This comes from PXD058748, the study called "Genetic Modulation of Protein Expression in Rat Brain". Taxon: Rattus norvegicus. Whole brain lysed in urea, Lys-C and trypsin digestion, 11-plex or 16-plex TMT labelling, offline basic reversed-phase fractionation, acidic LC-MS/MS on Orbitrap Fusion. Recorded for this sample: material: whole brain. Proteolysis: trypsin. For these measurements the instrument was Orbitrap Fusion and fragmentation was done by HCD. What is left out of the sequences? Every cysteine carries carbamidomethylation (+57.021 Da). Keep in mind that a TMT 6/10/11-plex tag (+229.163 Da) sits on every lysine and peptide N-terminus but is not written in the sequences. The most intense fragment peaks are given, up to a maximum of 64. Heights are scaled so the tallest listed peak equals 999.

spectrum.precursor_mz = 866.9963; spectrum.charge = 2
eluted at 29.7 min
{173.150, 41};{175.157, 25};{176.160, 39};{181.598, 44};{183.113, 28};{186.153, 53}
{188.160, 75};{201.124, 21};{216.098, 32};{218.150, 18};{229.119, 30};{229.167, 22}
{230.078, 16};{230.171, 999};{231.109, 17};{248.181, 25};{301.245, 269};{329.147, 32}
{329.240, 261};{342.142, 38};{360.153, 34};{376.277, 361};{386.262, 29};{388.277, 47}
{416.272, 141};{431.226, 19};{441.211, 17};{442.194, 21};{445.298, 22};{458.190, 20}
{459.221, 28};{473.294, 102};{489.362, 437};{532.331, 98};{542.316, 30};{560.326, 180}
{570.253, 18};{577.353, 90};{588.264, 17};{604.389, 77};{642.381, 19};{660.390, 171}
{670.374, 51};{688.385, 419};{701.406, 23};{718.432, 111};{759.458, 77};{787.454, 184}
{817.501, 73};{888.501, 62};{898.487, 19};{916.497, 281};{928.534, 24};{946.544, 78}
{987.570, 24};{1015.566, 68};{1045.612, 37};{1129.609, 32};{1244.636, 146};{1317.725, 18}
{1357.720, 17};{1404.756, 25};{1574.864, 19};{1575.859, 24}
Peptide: VSGSQVEVNDIK, near certain, 99%
PTMs: only the fixed ones | Formula: C69[13C]8H131N17[15N]2O25 | Explained intensity: 88% | Backbone bonds with an ion: 11 of 11 | Stretches of unproven order: none
Assignments: {"internal-VE-CO": 201.12, "internal-SQ": 216.10, "internal-VE": 229.12, "internal-ND": 230.08, "whole tag": 230.17, "a1": 301.25, "internal-VND": 329.15, "b1": 329.24, "internal-SGSQ": 360.15, "y1": 376.28, "a2": 388.28, "b2": 416.27, "a3": 445.30, "internal-EVND": 458.19, "b3": 473.29, "y2": 489.36, "a4": 532.33, "b4-H2O": 542.32, "b4": 560.33, "y3": 604.39, "a5": 660.39, "b5-H2O": 670.37, "b5": 688.39, "y4-NH3": 701.41, "y4": 718.43, "a6": 759.46, "b6": 787.45, "y5": 817.50, "a7": 888.50, "b7-H2O": 898.49, "b7": 916.50, "y6-H2O": 928.53, "y6": 946.54, "a8": 987.57, "b8": 1015.57, "y7": 1045.61, "b9": 1129.61, "b10": 1244.64, "y10": 1317.73, "b11": 1357.72, "y11": 1404.76}